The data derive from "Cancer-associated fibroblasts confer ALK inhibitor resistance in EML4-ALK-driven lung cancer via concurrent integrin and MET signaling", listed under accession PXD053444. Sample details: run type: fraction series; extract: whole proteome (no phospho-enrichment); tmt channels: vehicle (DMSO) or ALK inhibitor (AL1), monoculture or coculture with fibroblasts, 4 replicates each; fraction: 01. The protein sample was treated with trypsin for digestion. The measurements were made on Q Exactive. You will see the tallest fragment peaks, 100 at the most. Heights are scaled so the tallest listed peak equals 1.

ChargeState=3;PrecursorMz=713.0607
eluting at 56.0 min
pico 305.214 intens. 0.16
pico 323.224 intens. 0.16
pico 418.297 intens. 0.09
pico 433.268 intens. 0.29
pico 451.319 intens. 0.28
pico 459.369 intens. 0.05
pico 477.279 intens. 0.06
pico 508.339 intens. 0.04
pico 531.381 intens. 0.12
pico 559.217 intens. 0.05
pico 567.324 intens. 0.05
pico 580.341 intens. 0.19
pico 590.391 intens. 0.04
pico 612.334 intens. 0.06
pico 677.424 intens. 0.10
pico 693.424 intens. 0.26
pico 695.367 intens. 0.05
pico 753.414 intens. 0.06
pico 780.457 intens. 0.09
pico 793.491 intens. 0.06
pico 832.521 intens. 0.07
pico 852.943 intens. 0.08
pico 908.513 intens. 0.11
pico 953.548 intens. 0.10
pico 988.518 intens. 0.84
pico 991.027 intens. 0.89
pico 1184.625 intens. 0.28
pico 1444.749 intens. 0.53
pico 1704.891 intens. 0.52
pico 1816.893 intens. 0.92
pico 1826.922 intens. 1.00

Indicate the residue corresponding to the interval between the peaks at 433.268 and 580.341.
With a residue mass of 147.068, phenylalanine (F) matches the gap of 147.073.

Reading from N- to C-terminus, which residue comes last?
K, that is, lysine.

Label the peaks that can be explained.
- y9, 1444.749
- y11, 1704.891
- b1, 433.268
- y1, 451.319
- b7, 1184.625
- b3, 693.424
- b2, 580.341
- whole tag, 305.214
- b5, 908.513
- y5, 953.548
- y3-NH3, 677.424
- b4, 780.457
- y5 2+, 477.279
- y2-NH3, 590.391

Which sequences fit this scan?
1. (tmtpro)-QFLSQFEMQSRK(tmtpro), probability 99%

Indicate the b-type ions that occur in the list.
b1, b2, b3, b4, b5 and b7.

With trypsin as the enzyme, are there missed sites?
Cleavage did not occur after R11; the total is 1.

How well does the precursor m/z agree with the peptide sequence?
The calculated m/z comes out at 713.0622, for an error of -2.1 ppm.

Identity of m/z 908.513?
Peak at m/z 908.513, assigned b5: the first 5 residues (QFLSQ), charge 1+.